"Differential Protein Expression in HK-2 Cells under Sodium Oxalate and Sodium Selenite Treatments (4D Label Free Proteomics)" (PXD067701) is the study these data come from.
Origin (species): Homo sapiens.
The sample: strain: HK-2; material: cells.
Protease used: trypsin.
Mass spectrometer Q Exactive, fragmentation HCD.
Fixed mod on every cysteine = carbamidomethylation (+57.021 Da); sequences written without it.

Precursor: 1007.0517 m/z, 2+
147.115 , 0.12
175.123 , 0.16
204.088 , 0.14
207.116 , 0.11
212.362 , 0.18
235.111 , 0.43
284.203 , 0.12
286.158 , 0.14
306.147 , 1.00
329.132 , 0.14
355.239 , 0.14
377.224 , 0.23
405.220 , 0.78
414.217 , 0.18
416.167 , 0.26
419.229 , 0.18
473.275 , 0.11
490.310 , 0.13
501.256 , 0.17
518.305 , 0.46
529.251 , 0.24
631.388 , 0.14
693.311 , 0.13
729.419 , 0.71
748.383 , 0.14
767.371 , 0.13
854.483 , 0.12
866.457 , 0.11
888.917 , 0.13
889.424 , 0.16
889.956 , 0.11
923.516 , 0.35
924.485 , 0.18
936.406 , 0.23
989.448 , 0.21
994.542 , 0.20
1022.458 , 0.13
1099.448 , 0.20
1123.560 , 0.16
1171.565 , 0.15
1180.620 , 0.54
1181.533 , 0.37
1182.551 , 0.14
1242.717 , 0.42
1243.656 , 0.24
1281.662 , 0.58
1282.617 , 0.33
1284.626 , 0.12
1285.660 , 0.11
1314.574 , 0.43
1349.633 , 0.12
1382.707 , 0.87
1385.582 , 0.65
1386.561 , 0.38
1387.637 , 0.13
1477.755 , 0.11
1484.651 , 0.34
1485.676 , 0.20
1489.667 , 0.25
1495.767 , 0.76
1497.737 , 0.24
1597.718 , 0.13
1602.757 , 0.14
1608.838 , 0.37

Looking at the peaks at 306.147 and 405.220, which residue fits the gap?
Delta = 99.073; match: valine (V) (residue mass 99.068).

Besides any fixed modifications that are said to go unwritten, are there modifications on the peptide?
No, there is none to report.

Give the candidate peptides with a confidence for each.
AYAVILTTGEAGHPSADVLK
Confidence: very high
Not ruled out: n/a

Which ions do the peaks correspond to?
ion	m/z
y1	147.115
y7	729.419
y9	923.516
y10	994.542
y11	1123.560
y12	1180.620
y13	1281.662
y14	1382.707
y15	1495.767
y15(2+)	748.383
y16	1608.838
y17(2+)	854.483
b2	235.111
b3	306.147
b4	405.220
b5	518.305
b6	631.388
y15-18	1477.755
a2	207.116
a4	377.224
a5	490.310

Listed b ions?
b2, b3, b4, b5 and b6.

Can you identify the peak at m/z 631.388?
Peak at m/z 631.388, assigned b6: the first 6 residues (AYAVIL), charge 1+.

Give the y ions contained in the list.
y1, y7, y9, y10, y11, y12, y13, y14, y15, y16 and y17.